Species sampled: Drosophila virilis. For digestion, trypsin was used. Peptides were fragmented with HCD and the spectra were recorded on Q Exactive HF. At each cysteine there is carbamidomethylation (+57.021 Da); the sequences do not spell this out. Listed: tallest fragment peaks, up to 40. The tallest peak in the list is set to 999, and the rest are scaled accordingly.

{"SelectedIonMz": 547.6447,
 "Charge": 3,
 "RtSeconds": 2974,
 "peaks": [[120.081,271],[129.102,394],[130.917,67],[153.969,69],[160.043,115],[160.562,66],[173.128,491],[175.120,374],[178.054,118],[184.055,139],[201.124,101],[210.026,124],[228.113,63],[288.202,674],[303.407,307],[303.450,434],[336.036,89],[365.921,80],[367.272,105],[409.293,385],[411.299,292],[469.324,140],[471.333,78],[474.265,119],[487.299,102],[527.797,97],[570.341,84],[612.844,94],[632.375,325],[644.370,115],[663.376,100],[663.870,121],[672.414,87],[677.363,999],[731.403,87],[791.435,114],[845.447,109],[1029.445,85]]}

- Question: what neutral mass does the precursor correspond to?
  1639.912 Da. Working: subtract the proton mass 1.00728 from the m/z, then multiply by 3.

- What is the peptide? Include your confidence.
  RRIQELNSGIGELR - 99%

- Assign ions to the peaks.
  175.120 is y1, 288.202 is y2, 474.265 is y4, 527.797 is b9^2, 612.844 is b11^2, 644.370 is y6, 677.363 is b12^2, 731.403 is y7, 845.447 is y8